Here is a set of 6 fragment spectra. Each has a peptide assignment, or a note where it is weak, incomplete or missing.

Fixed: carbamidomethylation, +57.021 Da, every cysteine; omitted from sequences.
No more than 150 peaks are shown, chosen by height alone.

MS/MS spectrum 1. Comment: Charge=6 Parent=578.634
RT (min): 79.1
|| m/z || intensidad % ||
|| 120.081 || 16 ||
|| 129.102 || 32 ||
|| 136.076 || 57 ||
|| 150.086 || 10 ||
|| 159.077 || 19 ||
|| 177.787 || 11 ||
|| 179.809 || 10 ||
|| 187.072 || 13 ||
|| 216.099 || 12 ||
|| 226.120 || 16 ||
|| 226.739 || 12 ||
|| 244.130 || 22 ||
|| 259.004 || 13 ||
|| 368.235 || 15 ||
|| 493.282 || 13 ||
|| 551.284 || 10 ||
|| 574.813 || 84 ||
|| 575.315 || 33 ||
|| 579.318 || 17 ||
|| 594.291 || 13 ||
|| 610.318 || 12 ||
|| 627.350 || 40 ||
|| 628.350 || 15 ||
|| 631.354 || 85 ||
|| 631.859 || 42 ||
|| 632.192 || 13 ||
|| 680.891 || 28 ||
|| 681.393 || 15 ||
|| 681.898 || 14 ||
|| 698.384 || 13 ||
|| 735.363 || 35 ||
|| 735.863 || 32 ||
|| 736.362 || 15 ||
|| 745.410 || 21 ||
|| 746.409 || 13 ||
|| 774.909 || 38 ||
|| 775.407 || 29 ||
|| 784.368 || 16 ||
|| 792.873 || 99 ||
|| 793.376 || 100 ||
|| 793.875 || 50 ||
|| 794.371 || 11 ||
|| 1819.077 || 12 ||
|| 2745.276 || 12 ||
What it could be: {"DKNPNEGEKFKQISQAYEVLSNPDKRRIY": "60%", "none of these": "40%"}
Fragment matches:
m/z 120.08: imm F
m/z 136.08: imm Y
m/z 159.08: int(EG-CO)
m/z 187.07: int(EG)
m/z 216.10: int(SQ)
m/z 226.12: b2-H2O+
m/z 244.13: b2+
m/z 368.24: y5++
m/z 574.81: y9++
m/z 575.32: y9++ isotope
m/z 631.35: y10++
m/z 631.86: y10++ isotope
m/z 680.89: y11++
m/z 681.39: y11++ isotope
m/z 681.90: y11++ 2nd isotope
m/z 745.41: y12++

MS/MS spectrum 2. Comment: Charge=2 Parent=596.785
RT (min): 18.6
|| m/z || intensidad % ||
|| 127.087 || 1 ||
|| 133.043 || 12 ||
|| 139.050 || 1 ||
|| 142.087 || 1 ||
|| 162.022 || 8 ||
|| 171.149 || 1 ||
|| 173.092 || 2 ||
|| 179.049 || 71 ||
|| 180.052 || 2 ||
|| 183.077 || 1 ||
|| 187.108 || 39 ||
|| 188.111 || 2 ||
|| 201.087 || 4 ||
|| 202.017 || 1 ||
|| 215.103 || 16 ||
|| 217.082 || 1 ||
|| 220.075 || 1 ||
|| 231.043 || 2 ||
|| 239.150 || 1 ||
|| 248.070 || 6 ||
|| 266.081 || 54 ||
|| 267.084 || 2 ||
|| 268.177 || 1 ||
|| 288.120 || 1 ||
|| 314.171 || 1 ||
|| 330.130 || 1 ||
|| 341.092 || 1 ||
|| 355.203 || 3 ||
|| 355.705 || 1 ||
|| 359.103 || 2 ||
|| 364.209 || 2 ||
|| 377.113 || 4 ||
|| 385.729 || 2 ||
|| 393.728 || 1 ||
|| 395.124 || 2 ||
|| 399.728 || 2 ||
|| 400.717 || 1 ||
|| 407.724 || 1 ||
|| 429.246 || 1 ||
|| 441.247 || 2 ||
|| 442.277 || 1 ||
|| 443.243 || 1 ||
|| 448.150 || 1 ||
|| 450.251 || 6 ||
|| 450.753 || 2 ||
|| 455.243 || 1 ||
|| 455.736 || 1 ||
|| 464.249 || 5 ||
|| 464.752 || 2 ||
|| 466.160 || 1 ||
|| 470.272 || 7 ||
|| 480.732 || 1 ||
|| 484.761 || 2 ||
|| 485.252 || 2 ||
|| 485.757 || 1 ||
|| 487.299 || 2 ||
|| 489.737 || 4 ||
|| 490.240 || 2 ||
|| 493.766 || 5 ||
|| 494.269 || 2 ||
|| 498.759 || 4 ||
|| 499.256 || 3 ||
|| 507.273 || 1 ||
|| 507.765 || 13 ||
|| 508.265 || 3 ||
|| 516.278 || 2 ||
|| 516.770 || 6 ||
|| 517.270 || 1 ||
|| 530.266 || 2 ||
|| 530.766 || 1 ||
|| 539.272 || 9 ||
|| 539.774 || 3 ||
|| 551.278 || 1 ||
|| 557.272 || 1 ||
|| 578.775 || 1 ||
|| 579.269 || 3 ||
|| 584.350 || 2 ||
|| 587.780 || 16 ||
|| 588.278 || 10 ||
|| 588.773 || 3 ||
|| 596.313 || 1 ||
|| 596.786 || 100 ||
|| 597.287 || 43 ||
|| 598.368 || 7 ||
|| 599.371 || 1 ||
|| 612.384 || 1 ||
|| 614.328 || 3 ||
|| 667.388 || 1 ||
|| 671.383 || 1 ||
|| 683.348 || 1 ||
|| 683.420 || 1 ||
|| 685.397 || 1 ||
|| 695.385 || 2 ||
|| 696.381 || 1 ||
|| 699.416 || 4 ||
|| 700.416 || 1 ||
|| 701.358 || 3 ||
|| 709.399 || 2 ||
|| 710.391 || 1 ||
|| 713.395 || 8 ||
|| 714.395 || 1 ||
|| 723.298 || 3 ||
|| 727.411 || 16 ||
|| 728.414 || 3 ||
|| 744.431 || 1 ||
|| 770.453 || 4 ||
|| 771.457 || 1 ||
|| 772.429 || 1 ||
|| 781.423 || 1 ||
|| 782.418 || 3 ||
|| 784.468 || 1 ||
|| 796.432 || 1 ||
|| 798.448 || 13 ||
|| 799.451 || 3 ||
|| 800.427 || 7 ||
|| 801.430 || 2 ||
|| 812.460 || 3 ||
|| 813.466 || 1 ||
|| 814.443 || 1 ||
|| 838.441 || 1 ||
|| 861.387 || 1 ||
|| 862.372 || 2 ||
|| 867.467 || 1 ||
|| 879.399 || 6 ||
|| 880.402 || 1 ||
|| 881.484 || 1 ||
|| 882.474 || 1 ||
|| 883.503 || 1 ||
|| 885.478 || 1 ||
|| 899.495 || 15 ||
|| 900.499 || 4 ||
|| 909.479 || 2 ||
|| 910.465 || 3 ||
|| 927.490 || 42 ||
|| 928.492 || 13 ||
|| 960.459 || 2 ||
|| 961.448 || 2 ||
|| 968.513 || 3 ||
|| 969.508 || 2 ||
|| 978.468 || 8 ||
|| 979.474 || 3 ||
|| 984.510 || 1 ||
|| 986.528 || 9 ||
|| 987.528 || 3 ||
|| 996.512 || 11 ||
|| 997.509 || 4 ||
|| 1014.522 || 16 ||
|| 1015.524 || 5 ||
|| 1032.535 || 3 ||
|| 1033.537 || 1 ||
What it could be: {"DVVRKEAESC": "99%"}
Molecular formula: C47H81N15O19S
Species: Trichoplusia ni
Order not fixed by the main ion series: K5-E6
Fragment matches:
m/z 133.04: imm C(cam)
m/z 173.09: int(EA-CO)
m/z 179.05: y1+
m/z 180.05: y1+ isotope
m/z 183.08: int(EA-H2O)
m/z 187.11: a2+
m/z 188.11: a2+ isotope
m/z 201.09: int(EA)
m/z 215.10: b2+
m/z 217.08: int(ES)
m/z 248.07: y2-H2O+
m/z 266.08: y2+
m/z 267.08: y2+ isotope
m/z 288.12: int(AES)
m/z 314.17: b3+
m/z 330.13: int(EAE)
m/z 355.20: b6-H2O++
m/z 355.71: b6-H2O++ isotope
m/z 364.21: b6++
m/z 377.11: y3-H2O+
m/z 395.12: y3+
m/z 399.73: b7++
m/z 442.28: a4+
m/z 448.15: y4-H2O+
m/z 455.24: b8-H2O++
m/z 455.74: b8-NH3++
m/z 464.25: b8++
m/z 464.75: b8++ isotope
m/z 466.16: y4+
m/z 470.27: b4+
m/z 480.73: y8-H2O++
m/z 489.74: y8++
m/z 490.24: y8++ isotope
m/z 498.76: b9-H2O++
m/z 499.26: b9-H2O++ isotope
m/z 507.77: b9++
m/z 508.27: b9++ isotope
m/z 530.27: y9-H2O++
m/z 530.77: y9-H2O++ isotope
m/z 539.27: y9++
m/z 539.77: y9++ isotope
m/z 587.78: precursor-H2O++
m/z 588.28: precursor-H2O++ isotope
m/z 596.79: precursor++
m/z 597.29: precursor++ isotope
m/z 699.42: a6+
m/z 700.42: a6+ isotope
m/z 709.40: b6-H2O+
m/z 723.30: y6+
m/z 727.41: b6+
m/z 728.41: b6+ isotope
m/z 770.45: a7+
m/z 771.46: a7+ isotope
m/z 781.42: b7-NH3+
m/z 798.45: b7+
m/z 799.45: b7+ isotope
m/z 861.39: y7-H2O+
m/z 862.37: y7-NH3+
m/z 879.40: y7+
m/z 880.40: y7+ isotope
m/z 899.50: a8+
m/z 900.50: a8+ isotope
m/z 909.48: b8-H2O+
m/z 910.47: b8-NH3+
m/z 927.49: b8+
m/z 928.49: b8+ isotope
m/z 960.46: y8-H2O+
m/z 961.45: y8-NH3+
m/z 978.47: y8+
m/z 979.47: y8+ isotope
m/z 986.53: a9+
m/z 987.53: a9+ isotope
m/z 996.51: b9-H2O+
m/z 997.51: b9-H2O+ isotope
m/z 1014.52: b9+
m/z 1015.52: b9+ isotope

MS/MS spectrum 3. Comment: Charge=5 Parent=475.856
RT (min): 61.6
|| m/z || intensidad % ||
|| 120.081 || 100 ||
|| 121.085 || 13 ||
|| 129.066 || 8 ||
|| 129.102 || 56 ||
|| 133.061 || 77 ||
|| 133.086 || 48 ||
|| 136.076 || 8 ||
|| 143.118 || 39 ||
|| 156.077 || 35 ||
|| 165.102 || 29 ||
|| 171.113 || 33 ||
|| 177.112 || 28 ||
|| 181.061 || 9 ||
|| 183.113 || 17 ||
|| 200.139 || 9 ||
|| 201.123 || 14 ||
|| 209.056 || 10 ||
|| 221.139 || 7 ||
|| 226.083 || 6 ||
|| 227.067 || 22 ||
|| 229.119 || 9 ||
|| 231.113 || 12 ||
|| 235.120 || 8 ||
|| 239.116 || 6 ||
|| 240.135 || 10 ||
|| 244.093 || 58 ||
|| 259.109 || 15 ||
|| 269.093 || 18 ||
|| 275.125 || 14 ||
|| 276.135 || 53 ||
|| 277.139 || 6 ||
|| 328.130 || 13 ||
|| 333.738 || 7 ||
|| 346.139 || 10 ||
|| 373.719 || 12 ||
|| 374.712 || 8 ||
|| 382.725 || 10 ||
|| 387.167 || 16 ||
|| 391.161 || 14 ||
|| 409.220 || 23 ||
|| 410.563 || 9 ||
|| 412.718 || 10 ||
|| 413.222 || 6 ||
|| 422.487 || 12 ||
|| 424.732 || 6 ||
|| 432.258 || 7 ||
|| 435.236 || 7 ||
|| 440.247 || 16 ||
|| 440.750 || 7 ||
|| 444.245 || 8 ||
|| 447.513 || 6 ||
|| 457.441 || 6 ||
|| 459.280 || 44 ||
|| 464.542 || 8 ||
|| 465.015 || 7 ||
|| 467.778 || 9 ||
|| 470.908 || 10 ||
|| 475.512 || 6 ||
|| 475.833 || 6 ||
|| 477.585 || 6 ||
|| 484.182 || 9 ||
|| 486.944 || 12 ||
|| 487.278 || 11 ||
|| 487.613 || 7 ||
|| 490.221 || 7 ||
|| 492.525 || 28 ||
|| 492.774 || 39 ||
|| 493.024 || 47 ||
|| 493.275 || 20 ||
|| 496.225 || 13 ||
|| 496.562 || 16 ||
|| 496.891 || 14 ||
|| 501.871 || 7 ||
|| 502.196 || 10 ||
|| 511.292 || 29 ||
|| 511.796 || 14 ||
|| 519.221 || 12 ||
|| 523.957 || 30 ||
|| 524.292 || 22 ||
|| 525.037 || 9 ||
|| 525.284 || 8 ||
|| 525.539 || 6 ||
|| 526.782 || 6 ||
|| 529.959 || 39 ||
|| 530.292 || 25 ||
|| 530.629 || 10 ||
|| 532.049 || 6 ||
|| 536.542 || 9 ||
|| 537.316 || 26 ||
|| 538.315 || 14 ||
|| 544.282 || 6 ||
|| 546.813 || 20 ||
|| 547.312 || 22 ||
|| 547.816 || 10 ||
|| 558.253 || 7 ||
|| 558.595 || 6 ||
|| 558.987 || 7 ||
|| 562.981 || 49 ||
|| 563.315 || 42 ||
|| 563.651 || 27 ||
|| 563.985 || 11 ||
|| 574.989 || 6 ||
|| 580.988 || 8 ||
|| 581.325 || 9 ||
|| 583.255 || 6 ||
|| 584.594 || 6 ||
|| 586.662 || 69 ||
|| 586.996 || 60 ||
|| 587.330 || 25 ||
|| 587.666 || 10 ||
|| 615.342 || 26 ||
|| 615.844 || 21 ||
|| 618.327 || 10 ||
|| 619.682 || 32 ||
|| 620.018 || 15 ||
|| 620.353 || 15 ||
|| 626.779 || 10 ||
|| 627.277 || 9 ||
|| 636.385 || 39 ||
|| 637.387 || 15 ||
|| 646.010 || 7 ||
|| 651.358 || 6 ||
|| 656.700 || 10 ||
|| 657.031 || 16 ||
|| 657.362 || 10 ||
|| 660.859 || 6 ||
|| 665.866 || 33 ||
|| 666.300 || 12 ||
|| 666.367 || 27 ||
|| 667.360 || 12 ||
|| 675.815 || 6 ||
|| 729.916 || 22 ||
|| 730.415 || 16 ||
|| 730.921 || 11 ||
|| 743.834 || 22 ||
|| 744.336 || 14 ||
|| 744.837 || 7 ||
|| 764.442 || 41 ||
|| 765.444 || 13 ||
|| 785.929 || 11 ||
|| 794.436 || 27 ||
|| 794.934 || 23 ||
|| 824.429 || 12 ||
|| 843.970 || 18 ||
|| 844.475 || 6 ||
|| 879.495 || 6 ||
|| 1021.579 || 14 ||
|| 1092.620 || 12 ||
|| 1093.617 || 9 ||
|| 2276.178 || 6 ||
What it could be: {"DQFQVAVEKTHASAVQVKYRA": "99%"}
Molecular formula: C105H167N31O32
Species: Trichoplusia ni
Order not fixed by the main ion series: D1-Q2, Y19-A21
Fragment matches:
m/z 120.08: imm F
m/z 121.09: imm F isotope
m/z 136.08: imm Y
m/z 143.12: int(VA-CO)
m/z 171.11: int(VA)
m/z 201.12: int(VE-CO)
m/z 226.08: b2-H2O+
m/z 227.07: b2-NH3+
m/z 229.12: int(VE)
m/z 239.12: int(TH)
m/z 244.09: b2+
m/z 276.14: int(QF)
m/z 277.14: int(QF) isotope
m/z 382.73: y6++
m/z 391.16: b3+
m/z 409.22: y3+
m/z 410.56: y11+++
m/z 432.26: y7++
m/z 444.25: y12+++
m/z 467.78: y8++
m/z 486.94: y13+++
m/z 487.28: y13+++ isotope
m/z 487.61: y13+++ 2nd isotope
m/z 502.20: b4-NH3+
m/z 511.29: y9++
m/z 511.80: y9++ isotope
m/z 519.22: b4+
m/z 529.96: y14+++
m/z 530.29: y14+++ isotope
m/z 530.63: y14+++ 2nd isotope
m/z 537.32: y4+
m/z 538.32: y4+ isotope
m/z 546.81: y10++
m/z 547.31: y10++ isotope
m/z 547.82: y10++ 2nd isotope
m/z 562.98: y15+++
m/z 563.32: y15+++ isotope
m/z 563.65: y15+++ 2nd isotope
m/z 563.99: y15+++ 3rd isotope
m/z 586.66: y16+++
m/z 587.00: y16+++ isotope
m/z 587.33: y16+++ 2nd isotope
m/z 587.67: y16+++ 3rd isotope
m/z 615.34: y11++
m/z 615.84: y11++ isotope
m/z 619.68: y17+++
m/z 620.02: y17+++ isotope
m/z 620.35: y17+++ 2nd isotope
m/z 636.39: y5+
m/z 637.39: y5+ isotope
m/z 665.87: y12++
m/z 666.37: y12++ isotope
m/z 729.92: y13++
m/z 730.42: y13++ isotope
m/z 730.92: y13++ 2nd isotope
m/z 764.44: y6+
m/z 765.44: y6+ isotope
m/z 785.93: y14-NH3++
m/z 794.44: y14++
m/z 794.93: y14++ isotope
m/z 843.97: y15++
m/z 844.48: y15++ isotope
m/z 879.50: y16++
m/z 1021.58: y9+
m/z 1092.62: y10+
m/z 1093.62: y10+ isotope

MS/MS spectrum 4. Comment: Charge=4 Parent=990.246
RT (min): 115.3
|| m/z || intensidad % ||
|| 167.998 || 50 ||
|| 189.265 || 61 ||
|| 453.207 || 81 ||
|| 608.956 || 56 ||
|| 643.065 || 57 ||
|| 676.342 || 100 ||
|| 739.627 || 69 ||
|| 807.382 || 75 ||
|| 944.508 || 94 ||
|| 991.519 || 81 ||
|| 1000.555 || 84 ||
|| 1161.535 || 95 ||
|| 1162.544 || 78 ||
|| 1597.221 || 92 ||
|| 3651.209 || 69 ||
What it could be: {"SEHVLPAEEPIRFIAPVIQDNPTGWGPAEMPEQFR": "60%", "none of these": "40%"}
Fragment matches:
m/z 453.21: b4+
m/z 676.34: y5+
m/z 807.38: y6+
m/z 1161.54: y10+
m/z 1162.54: y10+ isotope

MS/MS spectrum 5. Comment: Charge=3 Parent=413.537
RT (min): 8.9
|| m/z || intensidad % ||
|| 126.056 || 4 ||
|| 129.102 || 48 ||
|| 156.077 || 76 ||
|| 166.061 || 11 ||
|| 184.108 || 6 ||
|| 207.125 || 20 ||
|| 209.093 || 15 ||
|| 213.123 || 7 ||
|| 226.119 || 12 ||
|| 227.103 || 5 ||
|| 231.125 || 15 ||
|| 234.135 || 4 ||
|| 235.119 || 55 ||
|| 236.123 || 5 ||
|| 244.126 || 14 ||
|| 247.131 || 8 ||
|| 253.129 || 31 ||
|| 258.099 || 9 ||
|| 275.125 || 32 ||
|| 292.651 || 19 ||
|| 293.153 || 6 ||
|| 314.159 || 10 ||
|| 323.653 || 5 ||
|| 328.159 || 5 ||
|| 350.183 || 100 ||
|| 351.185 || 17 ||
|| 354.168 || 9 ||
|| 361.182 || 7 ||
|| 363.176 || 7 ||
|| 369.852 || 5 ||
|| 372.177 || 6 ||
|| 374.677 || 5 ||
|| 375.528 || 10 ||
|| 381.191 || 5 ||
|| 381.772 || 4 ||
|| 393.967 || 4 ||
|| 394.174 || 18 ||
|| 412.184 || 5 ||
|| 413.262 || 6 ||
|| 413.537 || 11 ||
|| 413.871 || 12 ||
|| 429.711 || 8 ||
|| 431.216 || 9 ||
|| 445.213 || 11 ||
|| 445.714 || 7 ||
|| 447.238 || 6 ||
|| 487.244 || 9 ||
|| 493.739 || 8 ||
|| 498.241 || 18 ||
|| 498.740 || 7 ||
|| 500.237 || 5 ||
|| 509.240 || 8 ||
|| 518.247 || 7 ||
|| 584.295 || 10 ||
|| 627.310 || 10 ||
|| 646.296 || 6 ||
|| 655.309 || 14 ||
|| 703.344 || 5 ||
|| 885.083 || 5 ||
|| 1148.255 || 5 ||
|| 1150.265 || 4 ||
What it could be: {"DKHHHPHPPH": "99%"}
Molecular formula: C55H75N21O13
Species: Trichoplusia ni
Order not fixed by the main ion series: D1-K2
Fragment matches:
m/z 156.08: y1+
m/z 226.12: b2-H2O+
m/z 227.10: b2-NH3+
m/z 235.12: y2-H2O+
m/z 236.12: y2-H2O+ isotope
m/z 244.13: b2+
m/z 247.13: int(HH-CO)
m/z 253.13: y2+
m/z 275.13: int(HH)
m/z 292.65: y5++
m/z 293.15: y5++ isotope
m/z 328.16: b5++
m/z 350.18: y3+
m/z 351.19: y3+ isotope
m/z 361.18: y6++
m/z 363.18: b3-H2O+
m/z 372.18: int(HHP)
m/z 381.19: b3+
m/z 412.18: int(HHH)
m/z 413.54: precursor+++
m/z 413.87: precursor+++ isotope
m/z 429.71: y7++
m/z 445.21: b7++
m/z 445.71: b7++ isotope
m/z 487.24: y4+
m/z 493.74: b8++
m/z 498.24: y8++
m/z 498.74: y8++ isotope
m/z 500.24: b4-H2O+
m/z 509.24: int(HHHP)
m/z 518.25: b4+
m/z 584.30: y5+
m/z 627.31: a5+
m/z 655.31: b5+

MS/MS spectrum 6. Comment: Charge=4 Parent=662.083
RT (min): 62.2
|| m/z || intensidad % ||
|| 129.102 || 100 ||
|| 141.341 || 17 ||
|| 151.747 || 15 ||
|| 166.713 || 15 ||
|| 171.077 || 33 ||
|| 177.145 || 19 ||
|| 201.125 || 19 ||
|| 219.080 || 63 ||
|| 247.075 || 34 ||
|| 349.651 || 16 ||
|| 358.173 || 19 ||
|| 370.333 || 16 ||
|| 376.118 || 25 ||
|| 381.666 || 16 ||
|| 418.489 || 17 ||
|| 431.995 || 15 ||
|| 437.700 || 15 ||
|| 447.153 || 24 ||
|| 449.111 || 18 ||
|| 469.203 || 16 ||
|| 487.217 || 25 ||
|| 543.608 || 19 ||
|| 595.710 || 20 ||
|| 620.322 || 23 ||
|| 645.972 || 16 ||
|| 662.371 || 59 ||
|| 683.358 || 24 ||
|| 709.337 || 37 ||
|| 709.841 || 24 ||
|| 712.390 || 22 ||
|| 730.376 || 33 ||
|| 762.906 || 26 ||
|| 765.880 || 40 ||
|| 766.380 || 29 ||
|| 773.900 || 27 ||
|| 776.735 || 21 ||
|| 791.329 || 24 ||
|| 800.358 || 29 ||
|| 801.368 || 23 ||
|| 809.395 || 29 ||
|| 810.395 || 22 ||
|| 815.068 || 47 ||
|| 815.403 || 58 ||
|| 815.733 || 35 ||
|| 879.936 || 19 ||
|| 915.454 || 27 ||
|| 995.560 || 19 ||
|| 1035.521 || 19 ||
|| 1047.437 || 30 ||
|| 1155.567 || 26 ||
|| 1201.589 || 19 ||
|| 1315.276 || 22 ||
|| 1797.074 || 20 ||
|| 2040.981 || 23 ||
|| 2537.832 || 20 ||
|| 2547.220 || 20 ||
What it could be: {"DMEAKSEQQKIEIINAQEKNDIA": "90%"}
Molecular formula: C110H185N31O42S
Species: Trichoplusia ni
Order not fixed by the main ion series: D1-M2, K5-E7, K10-E12, I14-D21, I22-A23
Fragment matches:
m/z 219.08: a2+
m/z 247.08: b2+
m/z 358.17: int(KND)
m/z 376.12: b3+
m/z 447.15: b4+
m/z 487.22: int(EKND)
m/z 709.34: b12++
m/z 709.84: b12++ isotope
m/z 765.88: b13++
m/z 766.38: b13++ isotope
m/z 791.33: b7+
m/z 815.07: b21+++
m/z 815.40: b21+++ isotope
m/z 815.73: b21+++ 2nd isotope
m/z 1047.44: b9+
m/z 1155.57: b20-H2O++

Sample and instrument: Species: Trichoplusia ni. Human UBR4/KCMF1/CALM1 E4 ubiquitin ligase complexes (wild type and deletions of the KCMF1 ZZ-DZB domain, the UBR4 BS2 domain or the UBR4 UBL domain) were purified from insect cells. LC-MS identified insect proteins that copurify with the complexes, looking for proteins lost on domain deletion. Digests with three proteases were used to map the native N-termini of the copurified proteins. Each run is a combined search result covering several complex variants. Sample conditions: strain: High Five cells; material: purified recombinant human UBR4/KCMF1/CALM1 complex with copurified insect proteins; extract: HisTrap affinity and size-exclusion purification. Cleaved with Asp-N. Instrument = Orbitrap Exploris 480; fragmentation = HCD.